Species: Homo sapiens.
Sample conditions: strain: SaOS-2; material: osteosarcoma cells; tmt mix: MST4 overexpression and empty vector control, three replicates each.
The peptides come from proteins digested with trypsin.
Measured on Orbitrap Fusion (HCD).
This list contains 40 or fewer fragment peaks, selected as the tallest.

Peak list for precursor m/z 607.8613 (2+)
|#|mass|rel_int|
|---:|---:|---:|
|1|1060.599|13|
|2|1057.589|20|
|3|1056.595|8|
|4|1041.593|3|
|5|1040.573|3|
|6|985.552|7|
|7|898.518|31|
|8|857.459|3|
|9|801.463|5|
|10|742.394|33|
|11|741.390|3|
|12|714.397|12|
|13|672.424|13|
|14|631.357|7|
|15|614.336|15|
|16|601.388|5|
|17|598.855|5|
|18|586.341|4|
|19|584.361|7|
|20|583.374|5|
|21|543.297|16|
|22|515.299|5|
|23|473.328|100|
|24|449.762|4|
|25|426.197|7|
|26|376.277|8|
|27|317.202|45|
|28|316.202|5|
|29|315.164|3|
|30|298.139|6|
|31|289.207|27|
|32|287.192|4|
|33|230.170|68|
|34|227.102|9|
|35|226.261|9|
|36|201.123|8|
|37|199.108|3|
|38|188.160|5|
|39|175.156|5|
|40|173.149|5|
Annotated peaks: 473.33 y2+, 230.17 tag ion, 317.20 b1+, 742.39 b5+, 898.52 y6+, 289.21 a1+, 543.30 b3+, 614.34 b4+, 672.42 y4+, 714.40 a5+, 227.10 internal PE, 376.28 y1+, 584.36 y3-NH3+, 426.20 internal PEAQ, 298.14 internal PEA, 515.30 a3+, 598.86 precursor-H2O++, 583.37 y3-H2O+, 601.39 y3+, 801.46 y5+, 586.34 a4+, 449.76 y6++, 199.11 internal PE-CO
Candidate: [TMT6plex]-SPEAQPK[TMT6plex]
ID confidence: 99%
Close rivals: n/a
Calculated monoisotopic mass: 1213.7072 Da
Precursor error: +0.7 ppm
Bonds covered: 6 of 6
From protein: Double-stranded RNA-specific adenosine deaminase (ADAR, P55265)
Location: 825-831
Organism: Homo sapiens
Neutral mass: 1213.708 Da
Order taken from the database: none